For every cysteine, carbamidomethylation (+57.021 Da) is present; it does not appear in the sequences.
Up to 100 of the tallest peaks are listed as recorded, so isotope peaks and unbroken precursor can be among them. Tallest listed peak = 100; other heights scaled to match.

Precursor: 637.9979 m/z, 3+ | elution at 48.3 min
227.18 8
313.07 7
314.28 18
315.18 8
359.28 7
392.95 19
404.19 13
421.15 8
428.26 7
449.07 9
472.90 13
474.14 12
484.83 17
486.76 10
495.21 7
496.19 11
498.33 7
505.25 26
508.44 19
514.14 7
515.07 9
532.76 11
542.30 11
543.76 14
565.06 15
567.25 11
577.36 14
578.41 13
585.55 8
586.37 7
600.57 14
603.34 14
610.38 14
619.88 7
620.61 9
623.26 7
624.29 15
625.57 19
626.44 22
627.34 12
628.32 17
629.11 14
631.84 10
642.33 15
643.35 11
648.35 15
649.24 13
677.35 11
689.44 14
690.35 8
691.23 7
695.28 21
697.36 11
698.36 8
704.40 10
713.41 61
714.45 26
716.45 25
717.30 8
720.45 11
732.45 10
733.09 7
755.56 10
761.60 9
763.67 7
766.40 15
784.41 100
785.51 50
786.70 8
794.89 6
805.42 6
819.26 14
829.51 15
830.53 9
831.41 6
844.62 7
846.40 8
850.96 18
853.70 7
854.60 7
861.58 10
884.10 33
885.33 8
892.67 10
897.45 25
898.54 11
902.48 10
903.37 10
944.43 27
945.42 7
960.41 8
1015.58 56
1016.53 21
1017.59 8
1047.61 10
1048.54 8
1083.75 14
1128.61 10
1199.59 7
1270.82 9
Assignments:
* 359.28 = b3
* 404.19 = y4
* 472.90 = b8^2+
* 484.83 = y10^2+
* 505.25 = y5
* 508.44 = b9^2+
* 542.30 = y11^2+
* 565.06 = b10^2+
* 600.57 = b11^2+
* 603.34 = b5
* 624.29 = y6-18
* 642.33 = y6
* 704.40 = b13^2+
* 713.41 = y7
* 714.45 = y7 M+1
* 716.45 = b6
* 717.30 = b6 M+1
* 766.40 = y8-18
* 784.41 = y8
* 785.51 = y8 M+1
* 829.51 = b7
* 830.53 = b7 M+1
* 897.45 = y9
* 898.54 = y9 M+1
* 944.43 = b8
* 945.42 = b8 M+1
* 1015.58 = b9
* 1016.53 = b9 M+1
* 1128.61 = b10
* 1199.59 = b11
Assignment: TTRDEILDAIAAHTGAEK (0.99)
Formula: C80H134N24O30
Monoisotopic mass: 1910.9698 Da
Precursor error: +1.1 ppm
Matched intensity: 47%
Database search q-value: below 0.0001
Residues the ladder does not order: T1-R3, D4-E5, G15-K18

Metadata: Sample species: Cutibacterium granulosum DSM 20700. Enzyme used for proteolysis: trypsin. Acquired on Orbitrap Fusion Lumos with CID. The fragment scans are low resolution (about ±0.5 m/z).